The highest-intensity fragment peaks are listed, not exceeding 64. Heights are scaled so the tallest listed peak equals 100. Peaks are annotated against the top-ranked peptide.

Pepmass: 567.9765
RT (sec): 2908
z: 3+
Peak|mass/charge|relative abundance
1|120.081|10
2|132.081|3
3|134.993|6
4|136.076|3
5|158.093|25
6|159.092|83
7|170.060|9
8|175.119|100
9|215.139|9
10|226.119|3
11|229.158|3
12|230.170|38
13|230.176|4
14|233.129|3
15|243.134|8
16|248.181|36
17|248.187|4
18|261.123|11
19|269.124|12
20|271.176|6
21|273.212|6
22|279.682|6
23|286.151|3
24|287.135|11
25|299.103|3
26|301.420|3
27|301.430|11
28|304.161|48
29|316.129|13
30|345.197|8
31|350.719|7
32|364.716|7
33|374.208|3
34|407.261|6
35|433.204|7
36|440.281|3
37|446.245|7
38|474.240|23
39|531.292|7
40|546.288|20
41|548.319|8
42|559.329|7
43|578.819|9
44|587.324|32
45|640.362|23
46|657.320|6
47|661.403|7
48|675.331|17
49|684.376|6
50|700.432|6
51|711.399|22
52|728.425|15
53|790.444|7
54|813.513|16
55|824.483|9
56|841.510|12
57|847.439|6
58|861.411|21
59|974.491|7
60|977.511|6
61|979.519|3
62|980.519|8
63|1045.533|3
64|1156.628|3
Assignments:
mz,ion
158.093,y1-NH3
159.092,Imm-W
175.119,y1
215.139,internal-EL-CO
229.158,b2++
230.170,intact tag
243.134,internal-EL
273.212,a1
286.151,y2-H2O
287.135,y2-NH3
304.161,y2
316.129,internal-WE
364.716,b5++
433.204,y3
440.281,b2-NH3
546.288,y4
578.819,b8++
640.362,b4-NH3
657.320,y5-H2O
675.331,y5
700.432,a5
711.399,b5-NH3
728.425,b5
813.513,a6
824.483,b6-NH3
841.510,b6
861.411,y6
974.491,y7
1045.533,y8
1156.628,b8
Top hit: [TMT6plex]-AREAAIWELEER (confidence 0.99)
Modifications: a TMT 6/10/11-plex tag on the N-terminus; Theoretical neutral mass: 1700.9049 Da; Share of listed intensity explained: 66%; Bonds covered: 9 of 11; Neutral mass: 1700.908 Da
Probable second peptide in the scan: [TMT6plex]-DEIPYLR, 2+, precursor 567.82. Ions: b2 474.240, y4 548.319, b3 587.324, y5 661.403, b4 684.376, y6 790.444, b5 847.439

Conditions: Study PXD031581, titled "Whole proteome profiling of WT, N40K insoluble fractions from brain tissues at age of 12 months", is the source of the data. The sample was obtained from Mus musculus. Experimental condition: run type: fraction series; material: hippocampus; time: 12 months of age; extract: RIPA-insoluble fraction (8 M urea, 2% SDS); tmt mix: wild type and N40K transgenic; fraction: 32. Protease: trypsin. The measurements used Q Exactive HF as the mass spectrometer and HCD for fragmentation.